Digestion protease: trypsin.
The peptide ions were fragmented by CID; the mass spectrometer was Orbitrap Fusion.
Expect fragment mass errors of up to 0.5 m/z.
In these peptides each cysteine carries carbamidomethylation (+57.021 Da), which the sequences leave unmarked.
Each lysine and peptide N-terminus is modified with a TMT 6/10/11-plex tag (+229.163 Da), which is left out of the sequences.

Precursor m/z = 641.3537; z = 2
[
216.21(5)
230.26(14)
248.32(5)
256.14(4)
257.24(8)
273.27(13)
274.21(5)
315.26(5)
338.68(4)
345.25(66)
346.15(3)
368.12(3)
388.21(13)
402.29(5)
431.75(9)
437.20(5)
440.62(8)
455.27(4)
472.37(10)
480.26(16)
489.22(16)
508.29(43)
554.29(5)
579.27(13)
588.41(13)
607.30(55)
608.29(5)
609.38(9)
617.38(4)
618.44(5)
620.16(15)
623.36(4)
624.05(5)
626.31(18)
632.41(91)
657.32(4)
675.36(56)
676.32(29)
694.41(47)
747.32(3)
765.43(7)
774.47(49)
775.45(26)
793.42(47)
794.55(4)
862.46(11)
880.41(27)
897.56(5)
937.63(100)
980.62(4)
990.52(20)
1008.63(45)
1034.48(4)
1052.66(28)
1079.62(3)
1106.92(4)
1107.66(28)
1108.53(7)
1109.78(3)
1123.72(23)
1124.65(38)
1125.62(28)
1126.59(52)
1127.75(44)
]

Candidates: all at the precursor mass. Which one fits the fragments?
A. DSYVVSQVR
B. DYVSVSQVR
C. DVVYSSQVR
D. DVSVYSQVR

Answer: B

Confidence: confident
Ion assignments: [(256.14, "y2-H2O"), (257.24, "y2-NH3"), (274.21, "y2"), (345.25, "b1"), (388.21, "y7^2"), (402.29, "y3"), (472.37, "y4-NH3"), (480.26, "a2"), (489.22, "y4"), (508.29, "b2"), (579.27, "a3"), (588.41, "y5"), (607.30, "b3"), (608.29, "b3 isotope"), (632.41, "prec-H2O^2"), (657.32, "y6-H2O"), (675.36, "y6"), (676.32, "y6 isotope"), (694.41, "b4"), (765.43, "a5"), (774.47, "y7"), (793.42, "b5"), (794.55, "b5 isotope"), (862.46, "b6-H2O"), (880.41, "b6"), (937.63, "y8"), (980.62, "a7"), (990.52, "b7-H2O"), (1008.63, "b7"), (1079.62, "a8"), (1107.66, "b8"), (1108.53, "b8 isotope")]